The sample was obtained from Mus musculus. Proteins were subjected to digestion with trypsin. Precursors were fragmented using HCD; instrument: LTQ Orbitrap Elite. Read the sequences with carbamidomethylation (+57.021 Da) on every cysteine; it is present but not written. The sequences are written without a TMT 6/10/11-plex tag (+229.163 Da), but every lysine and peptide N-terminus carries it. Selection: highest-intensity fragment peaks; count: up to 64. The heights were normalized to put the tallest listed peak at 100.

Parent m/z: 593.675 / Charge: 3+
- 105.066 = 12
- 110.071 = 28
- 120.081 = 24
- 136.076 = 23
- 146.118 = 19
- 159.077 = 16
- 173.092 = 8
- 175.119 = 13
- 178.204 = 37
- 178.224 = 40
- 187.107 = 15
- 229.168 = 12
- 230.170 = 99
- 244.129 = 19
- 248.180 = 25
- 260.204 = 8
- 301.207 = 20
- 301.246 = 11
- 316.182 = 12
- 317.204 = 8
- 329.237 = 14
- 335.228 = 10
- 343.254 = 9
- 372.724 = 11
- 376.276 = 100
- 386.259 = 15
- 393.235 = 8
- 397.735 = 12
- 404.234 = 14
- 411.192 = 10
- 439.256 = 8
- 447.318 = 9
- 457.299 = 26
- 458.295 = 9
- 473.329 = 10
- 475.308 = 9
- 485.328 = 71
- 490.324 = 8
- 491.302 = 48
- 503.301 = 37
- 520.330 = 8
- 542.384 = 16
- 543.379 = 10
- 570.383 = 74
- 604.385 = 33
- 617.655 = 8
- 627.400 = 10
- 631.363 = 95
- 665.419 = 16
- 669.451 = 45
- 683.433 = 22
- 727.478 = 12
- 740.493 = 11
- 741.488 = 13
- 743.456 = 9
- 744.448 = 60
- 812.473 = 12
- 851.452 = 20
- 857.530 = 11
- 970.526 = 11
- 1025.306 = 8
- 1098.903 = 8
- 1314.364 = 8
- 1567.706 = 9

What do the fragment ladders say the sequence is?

With m/z 593.675 and charge 3+, the precursor has a neutral mass of 1778.003 Da.

Start at 19.018 (water plus a proton) and follow the y series from the C-terminus:
y1 376.276: +357.258 = K(+229.16)
y2 491.302: +115.026 = D
y3 604.385: +113.083 = L/I
y5 851.452: +247.067 = a mass that would fit C(+57.02) + S
From the last y ion to the intact peptide (MH+): 927.56 = a gap, not read here

b series, N-terminal end first, starting from the mass of a proton (1.007):
b1 317.204: +316.197 = S with the terminal +229.16
b2 404.234: +87.030 = S
b3 503.301: +99.067 = V
b4 631.363: +128.062 = Q
b5 744.448: +113.085 = L/I
b6 857.530: +113.082 = L/I

From b 857.530, y 851.452 and the neutral mass: 71.04 = A

Together the steps give SSVQLLA{247.067}LDK, with each open stretch written as its mass. Each L may be isoleucine.

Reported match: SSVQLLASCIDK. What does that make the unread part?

- SC[Carbamidomethyl]: calculated 247.063, observed 247.067
Its calculated mass is 1778.001 Da, and the precursor gives 1778.003.

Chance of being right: 99%
Peaks accounted for: 376.276 [y1] | 230.170 [tag ion] | 631.363 [b4] | 744.448 [b5] | 491.302 [y2] | 503.301 [b3] | 604.385 [y3] | 851.452 [y5] | 404.234 [b2] | 857.530 [b6] | 475.308 [a3] | 317.204 [b1]